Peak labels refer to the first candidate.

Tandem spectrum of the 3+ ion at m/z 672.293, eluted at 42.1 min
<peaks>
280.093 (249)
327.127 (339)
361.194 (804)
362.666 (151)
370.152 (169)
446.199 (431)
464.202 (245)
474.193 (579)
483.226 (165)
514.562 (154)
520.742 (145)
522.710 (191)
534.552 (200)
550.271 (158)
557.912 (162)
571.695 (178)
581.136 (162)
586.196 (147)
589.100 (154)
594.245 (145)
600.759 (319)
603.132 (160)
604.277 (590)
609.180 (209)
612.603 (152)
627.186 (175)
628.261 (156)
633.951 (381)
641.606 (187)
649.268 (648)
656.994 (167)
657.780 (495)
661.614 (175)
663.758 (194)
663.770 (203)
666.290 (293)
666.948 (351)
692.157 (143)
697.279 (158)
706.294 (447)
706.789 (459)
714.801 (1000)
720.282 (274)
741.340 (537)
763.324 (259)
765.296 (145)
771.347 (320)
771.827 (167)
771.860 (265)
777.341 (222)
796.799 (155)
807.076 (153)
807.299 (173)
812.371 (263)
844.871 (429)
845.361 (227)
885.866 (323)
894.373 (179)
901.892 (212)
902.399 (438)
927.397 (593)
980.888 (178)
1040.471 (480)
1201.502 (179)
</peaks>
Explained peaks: y2 (361.19) | y4 (604.28) | y5 (741.34) | y6 (812.37) | y7 (927.40) | y7++ (464.20) | y8 (1040.47) | y8++ (520.74) | y9++ (600.76) | y10++ (657.78) | y11++ (714.80) | y12++ (771.35) | y13++ (844.87) | y14++ (901.89) | y15+++ (633.95) | b3 (327.13) | b4 (474.19) | b12++ (706.29) | b13++ (763.32) | y10-NH3++ (649.27) | a4 (446.20) | precursor-H2O+++ (666.29) | y14++ iso1 (902.40)
Potential peptides:
* DPNFINNC[Carbamidomethyl]LDAHNEWR	99%
Chemical formula: C86H123N27O28S; Monoisotopic mass: 2013.8752 Da; Share of listed intensity explained: 56%; Cleavages seen: 14 of 15; Precursor neutral mass: 2013.857 Da

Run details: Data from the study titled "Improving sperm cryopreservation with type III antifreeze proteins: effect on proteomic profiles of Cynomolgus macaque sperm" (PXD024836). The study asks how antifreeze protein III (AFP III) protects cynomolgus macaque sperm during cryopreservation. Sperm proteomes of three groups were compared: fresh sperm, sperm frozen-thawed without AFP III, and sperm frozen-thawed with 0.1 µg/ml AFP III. The sample: organism: Macaca fascicularis; material: sperm. Proteins were cut into peptides with trypsin. Mass spectrometer: timsTOF Pro.